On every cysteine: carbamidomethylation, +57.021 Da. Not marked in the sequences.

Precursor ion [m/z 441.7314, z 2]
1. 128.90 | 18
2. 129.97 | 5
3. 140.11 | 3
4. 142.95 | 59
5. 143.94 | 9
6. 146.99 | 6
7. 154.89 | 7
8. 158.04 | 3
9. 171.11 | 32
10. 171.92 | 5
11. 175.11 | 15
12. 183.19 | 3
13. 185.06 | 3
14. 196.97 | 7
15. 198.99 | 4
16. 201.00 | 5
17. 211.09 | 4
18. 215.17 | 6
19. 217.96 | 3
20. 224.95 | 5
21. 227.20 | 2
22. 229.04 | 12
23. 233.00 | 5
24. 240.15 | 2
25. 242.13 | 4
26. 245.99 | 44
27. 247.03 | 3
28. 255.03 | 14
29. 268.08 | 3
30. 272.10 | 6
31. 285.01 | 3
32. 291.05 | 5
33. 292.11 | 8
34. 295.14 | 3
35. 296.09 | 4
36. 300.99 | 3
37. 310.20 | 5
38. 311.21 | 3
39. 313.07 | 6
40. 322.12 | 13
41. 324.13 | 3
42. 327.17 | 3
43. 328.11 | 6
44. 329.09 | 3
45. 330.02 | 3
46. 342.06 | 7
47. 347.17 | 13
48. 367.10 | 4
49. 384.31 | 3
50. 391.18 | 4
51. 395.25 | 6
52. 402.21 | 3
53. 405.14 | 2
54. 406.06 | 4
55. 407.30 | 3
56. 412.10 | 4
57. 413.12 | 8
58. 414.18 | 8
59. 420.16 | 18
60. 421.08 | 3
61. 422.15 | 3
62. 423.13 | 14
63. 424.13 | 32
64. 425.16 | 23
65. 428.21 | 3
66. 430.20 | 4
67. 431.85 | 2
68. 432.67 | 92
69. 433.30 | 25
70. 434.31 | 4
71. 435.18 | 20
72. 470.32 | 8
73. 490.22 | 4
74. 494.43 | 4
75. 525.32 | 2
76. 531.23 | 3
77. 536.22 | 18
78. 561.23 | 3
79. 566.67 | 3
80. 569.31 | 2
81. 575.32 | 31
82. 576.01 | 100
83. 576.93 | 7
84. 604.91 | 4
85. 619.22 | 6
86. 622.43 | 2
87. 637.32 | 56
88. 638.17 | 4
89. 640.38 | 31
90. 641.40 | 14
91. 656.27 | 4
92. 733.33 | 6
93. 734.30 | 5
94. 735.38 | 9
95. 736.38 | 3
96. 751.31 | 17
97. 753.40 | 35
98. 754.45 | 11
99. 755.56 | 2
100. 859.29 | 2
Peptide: MNTTLFR, probability 0.99
PTMs: none
Formula: C38H63N11O11S
Theoretical neutral mass: 881.4429 Da
Share of listed intensity explained: 32%
Cleavages seen: 6 of 6
Protein's organism: Escherichia coli
Precursor neutral mass: 881.448 Da
Order not fixed by the main ion series: none
Annotated peaks:
- 432.67: precursor-H2O^2+
- 637.32: y5
- 245.99: b2
- 435.18: y3
- 536.22: y4
- 420.16: a4
- 751.31: y6
- 175.11: y1
- 322.12: y2
- 347.17: b3
- 229.04: b2-NH3
- 733.33: y6-H2O
- 430.20: b4-H2O
- 638.17: y5 13C
- 561.23: b5
- 330.02: b3-NH3
- 158.04: y1-NH3

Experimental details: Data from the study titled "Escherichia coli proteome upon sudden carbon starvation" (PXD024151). The sample analysed here came from Escherichia coli. The sample: material: cells. Enzymatic digestion was performed using trypsin. Acquisition details: instrument LTQ Orbitrap Elite, fragmentation CID. Fragment tolerance: 0.5 m/z.